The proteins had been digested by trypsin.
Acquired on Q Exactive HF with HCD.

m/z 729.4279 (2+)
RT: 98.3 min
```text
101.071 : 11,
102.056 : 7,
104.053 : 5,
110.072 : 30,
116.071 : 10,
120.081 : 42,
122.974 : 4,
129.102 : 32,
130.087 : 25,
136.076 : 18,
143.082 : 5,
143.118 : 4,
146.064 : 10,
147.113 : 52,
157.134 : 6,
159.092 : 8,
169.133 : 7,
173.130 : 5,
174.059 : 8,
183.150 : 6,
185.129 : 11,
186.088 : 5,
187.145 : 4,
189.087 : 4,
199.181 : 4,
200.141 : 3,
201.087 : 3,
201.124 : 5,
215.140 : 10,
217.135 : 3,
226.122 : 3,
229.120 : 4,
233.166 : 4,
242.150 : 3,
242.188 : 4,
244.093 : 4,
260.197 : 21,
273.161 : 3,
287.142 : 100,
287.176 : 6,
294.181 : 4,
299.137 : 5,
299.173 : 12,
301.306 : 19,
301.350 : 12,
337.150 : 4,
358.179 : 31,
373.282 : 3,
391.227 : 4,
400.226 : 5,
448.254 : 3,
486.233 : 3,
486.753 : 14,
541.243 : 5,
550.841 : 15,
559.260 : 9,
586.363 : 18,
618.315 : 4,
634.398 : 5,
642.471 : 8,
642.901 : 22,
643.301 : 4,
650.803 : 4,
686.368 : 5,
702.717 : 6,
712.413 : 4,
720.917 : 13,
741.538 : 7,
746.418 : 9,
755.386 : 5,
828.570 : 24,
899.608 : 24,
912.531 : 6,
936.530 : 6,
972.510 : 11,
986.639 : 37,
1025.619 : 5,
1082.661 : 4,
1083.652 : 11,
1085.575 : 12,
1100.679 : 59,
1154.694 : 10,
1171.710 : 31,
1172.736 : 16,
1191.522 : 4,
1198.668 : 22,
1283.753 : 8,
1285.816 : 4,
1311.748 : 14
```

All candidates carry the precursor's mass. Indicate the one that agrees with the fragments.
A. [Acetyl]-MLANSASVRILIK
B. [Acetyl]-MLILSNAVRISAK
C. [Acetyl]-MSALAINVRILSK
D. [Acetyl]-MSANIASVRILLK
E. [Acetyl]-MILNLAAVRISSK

A. b and y ions matched in the spectrum: 22 for A, 8 for B, 4 for C, 15 for D and 8 for E.

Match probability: 0.99
What each peak is: y1 147.113, y2 260.197, y3 373.282, y5 642.471, y6 741.538, y7 828.570, y8 899.608, y9 986.639, y10 1100.679, y10^2+ 550.841, y11 1171.710, y11^2+ 586.363, y12^2+ 642.901, b1 174.059, b2 287.142, b3 358.179, b5 559.260, b9 972.510, b9^2+ 486.753, b10 1085.575, b11 1198.668, b12 1311.748, y1-H2O 129.102, y1-NH3 130.087, y2-H2O 242.188, y10-H2O 1082.661, y10-NH3 1083.652, y11-NH3 1154.694, y12-NH3^2+ 634.398, b5-H2O 541.243, a1 146.064, a12 1283.753, precursor-NH3^2+ 720.917, internal-LA-CO 157.134, internal-LA 185.129, internal-AN 186.088, internal-LAN 299.173, imm M 104.053